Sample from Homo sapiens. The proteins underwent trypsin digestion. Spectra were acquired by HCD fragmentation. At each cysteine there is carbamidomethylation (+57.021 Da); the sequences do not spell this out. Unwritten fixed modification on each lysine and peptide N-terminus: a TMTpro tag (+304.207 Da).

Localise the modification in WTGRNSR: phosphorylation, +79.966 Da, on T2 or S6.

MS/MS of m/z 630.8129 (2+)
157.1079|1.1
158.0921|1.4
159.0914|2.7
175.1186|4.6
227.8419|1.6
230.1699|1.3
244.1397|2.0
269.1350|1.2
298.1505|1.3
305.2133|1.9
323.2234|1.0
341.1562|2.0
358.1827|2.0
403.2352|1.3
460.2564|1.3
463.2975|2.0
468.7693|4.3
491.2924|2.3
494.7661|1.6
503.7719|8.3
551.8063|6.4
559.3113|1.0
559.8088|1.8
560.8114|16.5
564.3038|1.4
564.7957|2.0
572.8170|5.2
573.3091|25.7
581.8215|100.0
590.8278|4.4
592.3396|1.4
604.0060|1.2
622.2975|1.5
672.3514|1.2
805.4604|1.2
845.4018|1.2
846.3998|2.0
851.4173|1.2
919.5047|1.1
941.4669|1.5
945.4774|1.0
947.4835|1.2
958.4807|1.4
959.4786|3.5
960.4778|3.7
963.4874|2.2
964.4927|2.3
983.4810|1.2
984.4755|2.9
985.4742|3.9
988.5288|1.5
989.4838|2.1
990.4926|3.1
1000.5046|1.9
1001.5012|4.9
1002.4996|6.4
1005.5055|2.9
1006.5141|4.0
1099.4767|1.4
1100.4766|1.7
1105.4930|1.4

Looking at b4 2+ at 403.2352, b5 2+ at 460.2564 and b2 at 592.3396, the match is with S6, not with T2. The modification lies on S6, hence WTGRNS(+79.97)R.

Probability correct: 0.98
Peak assignments: 157.11 y1-H2O | 158.09 y1-NH3 | 159.09 immonium W | 175.12 y1 | 244.14 y2-H3PO4 | 305.21 whole tag | 358.18 y3-H3PO4 | 403.24 b4 2+ | 460.26 b5 2+ | 463.30 a1 | 491.29 b1 | 494.77 b6-H3PO4 2+ | 581.82 precursor-H3PO4 2+ | 592.34 b2 | 622.30 precursor-NH3 2+ | 672.35 y6-H3PO4 | 805.46 b4 | 919.50 b5 | 988.53 b6-H3PO4